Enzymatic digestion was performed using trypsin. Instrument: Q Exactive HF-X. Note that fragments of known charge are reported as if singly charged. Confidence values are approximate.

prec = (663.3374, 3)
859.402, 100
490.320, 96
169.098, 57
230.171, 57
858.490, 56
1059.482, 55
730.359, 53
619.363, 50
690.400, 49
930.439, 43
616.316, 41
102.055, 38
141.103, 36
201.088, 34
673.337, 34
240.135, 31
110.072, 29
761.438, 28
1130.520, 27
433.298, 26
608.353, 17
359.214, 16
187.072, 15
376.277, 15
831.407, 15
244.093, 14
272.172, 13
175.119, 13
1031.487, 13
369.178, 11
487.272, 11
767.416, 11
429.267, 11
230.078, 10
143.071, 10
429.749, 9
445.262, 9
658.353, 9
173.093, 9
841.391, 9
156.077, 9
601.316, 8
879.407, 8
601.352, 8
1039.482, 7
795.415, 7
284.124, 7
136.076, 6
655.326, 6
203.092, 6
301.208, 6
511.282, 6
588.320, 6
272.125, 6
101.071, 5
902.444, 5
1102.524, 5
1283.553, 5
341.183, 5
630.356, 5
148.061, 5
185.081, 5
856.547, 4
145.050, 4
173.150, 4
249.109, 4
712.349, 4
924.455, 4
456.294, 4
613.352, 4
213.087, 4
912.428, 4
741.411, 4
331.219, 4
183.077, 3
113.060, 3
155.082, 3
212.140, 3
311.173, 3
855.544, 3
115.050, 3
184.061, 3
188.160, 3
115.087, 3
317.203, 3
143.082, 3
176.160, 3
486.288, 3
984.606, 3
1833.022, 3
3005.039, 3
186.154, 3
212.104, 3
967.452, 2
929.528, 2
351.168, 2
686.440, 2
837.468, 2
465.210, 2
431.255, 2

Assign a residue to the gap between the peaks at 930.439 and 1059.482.
They sit 129.043 apart, and that matches glutamate (E) (residue mass 129.043).

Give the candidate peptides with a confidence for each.
1) (tmt)-EAGEGGEAEAPAAEGGK(tmt), probability 99%

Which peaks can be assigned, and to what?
[(859.40, "b7"), (490.32, "y3"), (169.10, "AP internal"), (230.17, "tag ion"), (858.49, "y7"), (1059.48, "b9"), (730.36, "b6"), (619.36, "y4"), (690.40, "y5"), (930.44, "b8"), (616.32, "b4"), (102.06, "immonium E"), (141.10, "AP-CO internal"), (201.09, "EA internal"), (673.34, "b5"), (240.14, "APA internal"), (761.44, "y6"), (1130.52, "b10"), (433.30, "y2"), (359.21, "b1"), (187.07, "GE internal"), (376.28, "y1"), (831.41, "a7"), (244.09, "GEG internal"), (1031.49, "a9"), (369.18, "AEAP internal"), (487.27, "b3"), (429.75, "y7 2+"), (173.09, "EA-CO internal"), (841.39, "b7-H2O"), (601.35, "y4-H2O"), (655.33, "b5-H2O"), (588.32, "a4"), (272.13, "AEA internal"), (902.44, "a8"), (1102.52, "a10"), (712.35, "b6-H2O"), (912.43, "b8-H2O"), (331.22, "a1"), (183.08, "EA-H2O internal"), (311.17, "APAA internal"), (115.05, "GG internal"), (115.09, "AA-CO internal"), (143.08, "AA internal"), (929.53, "y8")]

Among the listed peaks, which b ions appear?
b1, b3, b4, b5, b6, b7, b8, b9 and b10.

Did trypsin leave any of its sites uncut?
Missed cleavages: none.